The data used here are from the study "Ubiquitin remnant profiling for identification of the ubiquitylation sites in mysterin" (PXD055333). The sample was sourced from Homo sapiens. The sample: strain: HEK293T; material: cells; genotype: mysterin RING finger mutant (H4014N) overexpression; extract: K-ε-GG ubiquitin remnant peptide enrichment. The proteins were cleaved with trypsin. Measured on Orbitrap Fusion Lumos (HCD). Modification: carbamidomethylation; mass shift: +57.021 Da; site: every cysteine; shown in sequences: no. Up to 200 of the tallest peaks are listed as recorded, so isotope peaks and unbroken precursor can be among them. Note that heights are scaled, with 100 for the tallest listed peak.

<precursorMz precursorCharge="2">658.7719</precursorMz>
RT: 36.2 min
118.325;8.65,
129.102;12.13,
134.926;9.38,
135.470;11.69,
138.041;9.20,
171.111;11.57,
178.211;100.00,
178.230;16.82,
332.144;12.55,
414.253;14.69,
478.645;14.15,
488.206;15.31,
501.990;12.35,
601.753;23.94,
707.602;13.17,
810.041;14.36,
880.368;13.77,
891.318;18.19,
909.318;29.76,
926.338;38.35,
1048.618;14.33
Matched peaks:
- 488.206: b4
- 909.318: b7 +CCT
- 926.338: y6-H2O
- 891.318: b7-H2O
Match: SREDCCTK[+114.0429]F
Conf.: 90%
Modifications: a diglycine remnant of ubiquitin on K8; Elemental formula: C51H81N17O20S2; Precursor error: +0.6 ppm; Matched intensity: 25%; Bonds covered: 2 of 8; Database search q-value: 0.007; Protein match: Neuronal membrane glycoprotein M6-b (GPM6B, Q13491); Position in protein: 257-265